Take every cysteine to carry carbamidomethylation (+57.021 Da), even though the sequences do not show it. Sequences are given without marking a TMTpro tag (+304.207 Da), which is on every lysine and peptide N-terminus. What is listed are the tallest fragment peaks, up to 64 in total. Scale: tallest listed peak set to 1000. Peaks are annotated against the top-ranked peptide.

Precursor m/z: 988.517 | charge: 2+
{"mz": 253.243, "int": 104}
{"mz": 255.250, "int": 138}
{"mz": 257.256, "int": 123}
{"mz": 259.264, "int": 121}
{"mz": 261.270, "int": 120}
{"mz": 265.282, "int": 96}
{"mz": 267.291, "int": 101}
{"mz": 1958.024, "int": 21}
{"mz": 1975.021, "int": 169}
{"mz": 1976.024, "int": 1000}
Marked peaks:
ion	m/z
prec+	1976.024
Top candidate: AAIQASSTESCDK
Estimated confidence: toss-up

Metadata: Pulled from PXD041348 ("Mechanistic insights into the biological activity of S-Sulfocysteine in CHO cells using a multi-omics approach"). This sample is of Cricetulus griseus origin. Recorded for this sample: run type: fraction series; strain: CHO-K1 GS; material: cells; extract: tryptic peptides, high pH reversed-phase fraction; fraction: fraction 2. The protease used was trypsin. Mass spectrometer used: timsTOF Pro.